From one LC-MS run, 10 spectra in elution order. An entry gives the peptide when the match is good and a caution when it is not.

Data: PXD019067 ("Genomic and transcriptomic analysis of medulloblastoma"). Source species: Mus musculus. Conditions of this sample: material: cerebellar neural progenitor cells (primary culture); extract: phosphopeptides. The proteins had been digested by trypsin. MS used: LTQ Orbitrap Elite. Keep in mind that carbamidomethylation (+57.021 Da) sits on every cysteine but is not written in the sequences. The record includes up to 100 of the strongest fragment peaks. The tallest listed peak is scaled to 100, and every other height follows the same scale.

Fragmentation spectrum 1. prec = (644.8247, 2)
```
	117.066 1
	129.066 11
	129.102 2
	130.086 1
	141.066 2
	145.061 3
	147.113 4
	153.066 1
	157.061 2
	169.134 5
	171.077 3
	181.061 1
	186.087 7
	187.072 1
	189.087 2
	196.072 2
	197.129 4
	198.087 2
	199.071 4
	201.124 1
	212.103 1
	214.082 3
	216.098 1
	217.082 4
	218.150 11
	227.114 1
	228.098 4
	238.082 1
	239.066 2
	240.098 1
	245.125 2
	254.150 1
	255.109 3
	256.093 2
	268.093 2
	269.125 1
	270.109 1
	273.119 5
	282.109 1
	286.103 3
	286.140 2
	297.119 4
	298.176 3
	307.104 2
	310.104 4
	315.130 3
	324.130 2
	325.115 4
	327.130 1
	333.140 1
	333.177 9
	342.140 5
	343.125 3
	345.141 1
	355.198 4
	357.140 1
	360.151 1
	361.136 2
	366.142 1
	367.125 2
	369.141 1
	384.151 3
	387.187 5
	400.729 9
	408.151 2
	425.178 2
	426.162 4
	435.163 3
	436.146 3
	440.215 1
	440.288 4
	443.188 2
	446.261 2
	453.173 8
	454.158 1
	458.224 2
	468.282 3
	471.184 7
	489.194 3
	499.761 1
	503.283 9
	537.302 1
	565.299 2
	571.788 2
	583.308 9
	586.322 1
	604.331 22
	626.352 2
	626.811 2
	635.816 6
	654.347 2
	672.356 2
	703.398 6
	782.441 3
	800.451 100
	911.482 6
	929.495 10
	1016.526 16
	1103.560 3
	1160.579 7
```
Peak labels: -
Matches: no peptide assigned

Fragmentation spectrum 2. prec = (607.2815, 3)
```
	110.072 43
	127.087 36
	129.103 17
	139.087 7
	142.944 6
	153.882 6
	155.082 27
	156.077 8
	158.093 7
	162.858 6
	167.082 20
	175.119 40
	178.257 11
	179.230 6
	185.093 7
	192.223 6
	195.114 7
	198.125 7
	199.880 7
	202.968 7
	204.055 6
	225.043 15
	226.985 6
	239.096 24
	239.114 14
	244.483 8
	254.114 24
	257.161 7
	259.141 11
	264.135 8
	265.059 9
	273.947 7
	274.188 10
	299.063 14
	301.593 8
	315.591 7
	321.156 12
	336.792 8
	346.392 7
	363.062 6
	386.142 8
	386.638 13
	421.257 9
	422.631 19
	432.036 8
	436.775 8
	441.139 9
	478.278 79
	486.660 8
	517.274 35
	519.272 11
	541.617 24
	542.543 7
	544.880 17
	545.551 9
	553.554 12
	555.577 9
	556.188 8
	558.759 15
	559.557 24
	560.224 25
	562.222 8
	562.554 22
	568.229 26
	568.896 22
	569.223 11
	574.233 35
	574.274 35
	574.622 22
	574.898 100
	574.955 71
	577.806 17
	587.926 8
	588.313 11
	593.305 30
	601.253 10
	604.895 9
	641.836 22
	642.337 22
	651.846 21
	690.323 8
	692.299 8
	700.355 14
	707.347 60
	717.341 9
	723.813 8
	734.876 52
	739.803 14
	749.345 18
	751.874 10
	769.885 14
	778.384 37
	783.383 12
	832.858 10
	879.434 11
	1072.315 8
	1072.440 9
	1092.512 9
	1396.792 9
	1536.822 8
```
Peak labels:
y1+	175.119
y5+	517.274
y5++	259.141
y6+	588.313
y11++	577.806
y12++	641.836
y13++	734.876
y14++	778.384
b2+	265.059
y1-NH3+	158.093
y14-NH3++	769.885
b2-H3PO4+	167.082
b3-H3PO4+	254.114
b12-NH3++	692.299
parent-H3PO4+++	574.622
y12++ iso1	642.337
Matches:
* S[+79.9663]PSWQRPNQAAPSTGR, probability 0.90
Modified residues: phosphorylation on S1
Chemical formula: C73H115N26O27P
Cleavages seen: 7 of 15
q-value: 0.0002
Order taken from the database: S1-P2, R6-A10, P12-G15

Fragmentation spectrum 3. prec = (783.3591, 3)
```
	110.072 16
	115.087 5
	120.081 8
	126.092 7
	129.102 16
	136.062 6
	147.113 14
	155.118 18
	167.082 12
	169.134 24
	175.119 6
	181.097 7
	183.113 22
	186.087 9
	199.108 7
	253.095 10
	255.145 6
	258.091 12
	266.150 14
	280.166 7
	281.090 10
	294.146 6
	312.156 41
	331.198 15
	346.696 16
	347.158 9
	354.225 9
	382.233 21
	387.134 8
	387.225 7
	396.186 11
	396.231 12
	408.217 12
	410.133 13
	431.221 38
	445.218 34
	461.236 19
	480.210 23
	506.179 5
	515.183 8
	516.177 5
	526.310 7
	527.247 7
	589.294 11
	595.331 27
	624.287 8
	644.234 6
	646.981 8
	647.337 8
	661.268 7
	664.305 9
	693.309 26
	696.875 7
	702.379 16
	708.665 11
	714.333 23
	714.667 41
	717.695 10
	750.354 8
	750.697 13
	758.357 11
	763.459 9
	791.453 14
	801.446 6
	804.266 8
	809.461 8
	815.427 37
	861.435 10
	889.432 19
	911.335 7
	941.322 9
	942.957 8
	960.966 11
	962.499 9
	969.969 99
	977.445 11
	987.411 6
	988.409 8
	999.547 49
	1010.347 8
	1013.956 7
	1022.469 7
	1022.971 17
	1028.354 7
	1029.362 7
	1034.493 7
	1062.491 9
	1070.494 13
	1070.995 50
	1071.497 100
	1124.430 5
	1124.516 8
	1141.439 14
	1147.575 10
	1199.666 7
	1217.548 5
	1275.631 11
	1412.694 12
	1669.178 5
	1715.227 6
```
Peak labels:
y1+	147.113
y3+	331.198
y6+	647.337
y8+	815.427
y8++	408.217
y9+	962.499
y12+	1147.575
y14+	1275.631
y15+	1412.694
y20++	969.969
y20+++	646.981
y21++	1034.493
b2+	281.090
b3+	410.133
y1-H2O+	129.102
y20-H2O++	960.966
b2-H3PO4+	183.113
b3-H3PO4+	312.156
b13-H3PO4+	1217.548
a2+	253.095
parent-H3PO4+++	750.697
int(GAG)	186.087
int(PSENV)	527.247
int(PSENVH)	664.305
H immonium	110.072
F immonium	120.081
Matches:
* S[+79.9663]LEPSENVHGAGGAFPASQTPSK, probability 0.90
Modified residues: phosphorylation on S1
Chemical formula: C97H151N28O38P
Cleavages seen: 10 of 22
Order taken from the database: S1-L2, P4-V8, G10-A11, G12-A14, P16-A17, S18-T20, P21-S22

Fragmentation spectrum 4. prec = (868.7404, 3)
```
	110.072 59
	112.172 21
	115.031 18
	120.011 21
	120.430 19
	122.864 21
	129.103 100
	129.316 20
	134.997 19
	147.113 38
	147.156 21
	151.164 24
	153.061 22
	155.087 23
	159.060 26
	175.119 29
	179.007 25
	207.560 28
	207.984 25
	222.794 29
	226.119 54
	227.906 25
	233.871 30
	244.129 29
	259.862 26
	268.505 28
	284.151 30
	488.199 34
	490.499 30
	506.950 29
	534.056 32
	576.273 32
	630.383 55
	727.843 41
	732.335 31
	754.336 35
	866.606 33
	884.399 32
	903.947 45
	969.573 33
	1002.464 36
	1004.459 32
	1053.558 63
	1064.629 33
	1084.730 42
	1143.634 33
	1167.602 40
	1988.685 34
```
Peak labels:
y1+	147.113
y6+	630.383
y10++	576.273
y18++	1002.464
b2+	244.129
b4+	488.199
y1-H2O+	129.103
y10-H3PO4+	1053.558
y11-H3PO4+	1167.602
y17-H3PO4++	903.947
b2-H2O+	226.119
H immonium	110.072
Matches:
* DKEDLVCSAALHNPQES[+79.9663]PATLTK, probability 0.90
Modified residues: phosphorylation on S17
Chemical formula: C106H175N30O42PS
Cleavages seen: 6 of 22
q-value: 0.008
Order taken from the database: D1-K2, E3-D4, V6-N13, P14-S17, P18-T22

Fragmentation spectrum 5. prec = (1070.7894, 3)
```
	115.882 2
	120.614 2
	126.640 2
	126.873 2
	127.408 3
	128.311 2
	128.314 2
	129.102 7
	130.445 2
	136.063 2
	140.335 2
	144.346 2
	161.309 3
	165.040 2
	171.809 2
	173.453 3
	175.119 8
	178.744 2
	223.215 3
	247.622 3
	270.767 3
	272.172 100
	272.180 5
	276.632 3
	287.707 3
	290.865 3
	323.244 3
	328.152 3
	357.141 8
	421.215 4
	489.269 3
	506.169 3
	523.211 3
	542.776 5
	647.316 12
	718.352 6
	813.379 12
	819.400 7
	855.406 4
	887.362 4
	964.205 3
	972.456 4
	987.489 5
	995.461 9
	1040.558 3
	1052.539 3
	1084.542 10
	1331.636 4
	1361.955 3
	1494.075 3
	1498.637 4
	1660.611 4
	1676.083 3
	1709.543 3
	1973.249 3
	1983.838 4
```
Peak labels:
y1+	175.119
y2+	272.172
y5+	647.316
y6+	718.352
y7+	819.400
y9+	987.489
y10+	1084.542
y10++	542.776
b8+	855.406
b10-H3PO4+	995.461
b14-H3PO4+	1331.636
b15-H3PO4+	1498.637
int(PTE)	328.152
int(PSGD)	357.141
Matches:
* AAKPCPTEAS[+79.9663]PPAAS[+79.9663]PSGDSSPPATAPYDPR, probability 0.55
* AAKPCPTEAS[+79.9663]PPAASPSGDSS[+79.9663]PPATAPYDPR, probability 0.20
* AAKPCPTEAS[+79.9663]PPAASPSGDS[+79.9663]SPPATAPYDPR, probability 0.05
* anything else, probability 0.20
The doubt is over which residue is modified.

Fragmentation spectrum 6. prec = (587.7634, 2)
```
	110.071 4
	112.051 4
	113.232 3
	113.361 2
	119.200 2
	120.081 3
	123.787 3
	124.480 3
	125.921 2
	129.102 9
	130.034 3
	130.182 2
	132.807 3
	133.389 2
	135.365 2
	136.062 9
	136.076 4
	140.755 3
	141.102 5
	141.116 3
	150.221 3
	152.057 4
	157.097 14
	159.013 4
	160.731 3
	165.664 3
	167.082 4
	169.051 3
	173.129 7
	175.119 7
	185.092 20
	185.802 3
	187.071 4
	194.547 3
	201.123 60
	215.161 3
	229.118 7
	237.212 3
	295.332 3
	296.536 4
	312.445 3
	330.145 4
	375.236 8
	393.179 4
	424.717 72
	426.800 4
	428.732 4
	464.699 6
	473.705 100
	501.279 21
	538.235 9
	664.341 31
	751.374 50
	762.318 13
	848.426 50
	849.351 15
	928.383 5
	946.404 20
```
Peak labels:
y1+	175.119
y3+	375.236
y6+	762.318
y7+	849.351
y8+	946.404
y8++	473.705
b2+	229.118
y5-H3PO4+	501.279
y6-H3PO4+	664.341
y7-H3PO4+	751.374
y8-H3PO4+	848.426
y8-H3PO4++	424.717
y8-H2O++	464.699
a2+	201.123
int(PS-CO)	157.097
int(PS-H2O)	167.082
int(PS)	185.092
Y immonium	136.076
Matches:
* DIPSYGS[+79.9663]LSR, probability 0.60
* anything else, probability 0.40

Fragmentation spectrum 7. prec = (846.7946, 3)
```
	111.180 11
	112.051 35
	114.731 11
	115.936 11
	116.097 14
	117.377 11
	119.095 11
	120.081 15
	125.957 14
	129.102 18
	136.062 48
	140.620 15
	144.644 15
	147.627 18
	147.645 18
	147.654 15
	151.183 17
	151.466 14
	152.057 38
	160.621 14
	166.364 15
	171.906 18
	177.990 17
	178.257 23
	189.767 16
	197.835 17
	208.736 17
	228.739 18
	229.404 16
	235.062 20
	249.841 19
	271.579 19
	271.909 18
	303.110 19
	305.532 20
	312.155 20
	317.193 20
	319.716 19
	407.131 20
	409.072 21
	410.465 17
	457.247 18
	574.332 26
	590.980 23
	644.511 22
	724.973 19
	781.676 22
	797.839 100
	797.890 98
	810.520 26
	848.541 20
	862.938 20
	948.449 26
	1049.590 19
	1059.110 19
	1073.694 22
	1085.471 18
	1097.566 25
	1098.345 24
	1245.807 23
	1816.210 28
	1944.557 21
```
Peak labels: -
Matches: no reliable match

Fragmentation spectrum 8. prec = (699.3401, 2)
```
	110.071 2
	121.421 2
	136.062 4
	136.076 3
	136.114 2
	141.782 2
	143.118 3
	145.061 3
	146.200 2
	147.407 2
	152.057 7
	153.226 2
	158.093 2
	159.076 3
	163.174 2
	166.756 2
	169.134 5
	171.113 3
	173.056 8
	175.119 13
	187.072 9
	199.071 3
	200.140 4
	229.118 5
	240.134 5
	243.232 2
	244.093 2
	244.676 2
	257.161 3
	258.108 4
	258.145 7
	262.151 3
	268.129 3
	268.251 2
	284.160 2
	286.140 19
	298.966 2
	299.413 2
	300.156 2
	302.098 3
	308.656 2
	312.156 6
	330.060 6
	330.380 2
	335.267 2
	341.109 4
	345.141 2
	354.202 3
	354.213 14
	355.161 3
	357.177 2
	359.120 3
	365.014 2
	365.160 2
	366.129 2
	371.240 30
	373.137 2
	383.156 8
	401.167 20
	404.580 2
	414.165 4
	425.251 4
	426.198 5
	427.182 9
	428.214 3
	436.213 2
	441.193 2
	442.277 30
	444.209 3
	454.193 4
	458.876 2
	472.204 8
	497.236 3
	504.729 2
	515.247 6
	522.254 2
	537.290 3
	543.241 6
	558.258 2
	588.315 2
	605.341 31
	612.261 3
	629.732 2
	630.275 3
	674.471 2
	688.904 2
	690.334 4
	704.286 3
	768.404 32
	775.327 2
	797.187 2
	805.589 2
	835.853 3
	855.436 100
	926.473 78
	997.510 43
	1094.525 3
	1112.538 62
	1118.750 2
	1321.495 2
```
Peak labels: -
Matches: no reliable match

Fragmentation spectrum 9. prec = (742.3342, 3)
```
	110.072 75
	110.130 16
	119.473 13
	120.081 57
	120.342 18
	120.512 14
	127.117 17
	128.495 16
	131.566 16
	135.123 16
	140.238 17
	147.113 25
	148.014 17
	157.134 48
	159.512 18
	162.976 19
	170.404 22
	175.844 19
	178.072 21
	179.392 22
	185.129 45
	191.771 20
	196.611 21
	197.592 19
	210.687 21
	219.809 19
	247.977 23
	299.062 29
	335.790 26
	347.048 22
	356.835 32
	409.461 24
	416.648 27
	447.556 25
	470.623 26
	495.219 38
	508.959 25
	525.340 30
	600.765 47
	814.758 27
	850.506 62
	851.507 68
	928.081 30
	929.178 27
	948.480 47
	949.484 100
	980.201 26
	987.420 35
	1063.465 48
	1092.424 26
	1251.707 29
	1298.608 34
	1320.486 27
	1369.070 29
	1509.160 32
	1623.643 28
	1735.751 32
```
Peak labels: -
Matches: unassigned

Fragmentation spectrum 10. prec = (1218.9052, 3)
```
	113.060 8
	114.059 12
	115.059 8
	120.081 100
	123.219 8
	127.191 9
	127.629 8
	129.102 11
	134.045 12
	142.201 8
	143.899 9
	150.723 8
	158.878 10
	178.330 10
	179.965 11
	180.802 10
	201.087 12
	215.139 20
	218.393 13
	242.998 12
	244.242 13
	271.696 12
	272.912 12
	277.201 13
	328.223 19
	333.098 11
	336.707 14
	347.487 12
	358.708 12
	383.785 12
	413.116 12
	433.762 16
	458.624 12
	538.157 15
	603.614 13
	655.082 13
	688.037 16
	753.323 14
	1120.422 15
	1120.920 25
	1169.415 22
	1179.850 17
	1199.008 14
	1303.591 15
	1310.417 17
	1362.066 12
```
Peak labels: -
Matches: not identified